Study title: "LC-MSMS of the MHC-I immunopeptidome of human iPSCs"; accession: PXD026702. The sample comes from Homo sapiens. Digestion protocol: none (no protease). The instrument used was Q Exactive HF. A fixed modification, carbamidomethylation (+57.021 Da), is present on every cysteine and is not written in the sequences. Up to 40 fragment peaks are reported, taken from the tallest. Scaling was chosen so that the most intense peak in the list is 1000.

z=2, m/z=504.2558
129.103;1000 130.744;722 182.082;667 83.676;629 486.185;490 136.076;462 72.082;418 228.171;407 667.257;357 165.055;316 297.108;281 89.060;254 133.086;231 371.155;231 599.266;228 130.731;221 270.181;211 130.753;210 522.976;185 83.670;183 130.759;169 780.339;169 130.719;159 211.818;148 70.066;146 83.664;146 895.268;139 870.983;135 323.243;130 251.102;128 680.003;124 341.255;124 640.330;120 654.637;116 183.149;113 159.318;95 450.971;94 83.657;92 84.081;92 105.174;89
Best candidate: VKLPSGEDY
Match confidence: 98%
Close rivals: none in contention
Modified residues: none; Elemental formula: C45H70N10O16; Calculated monoisotopic mass: 1006.4971 Da; Precursor error: -0.1 ppm; Explained intensity: 39%; Bond coverage: 4 of 8; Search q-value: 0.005; Source protein: Protein SGT1 homolog (SUGT1, Q9Y2Z0); Protein positions: 210-218; Protein's organism: Homo sapiens
Labelled peaks: y1 (182.08), PSGED internal (486.19), Imm-Y (136.08), Imm-V (72.08), b2 (228.17), y6 (667.26), y2 (297.11), PSGE internal (371.16), y7 (780.34), Imm-P (70.07), b3-18 (323.24), b3 (341.26), Imm-K-17 (84.08)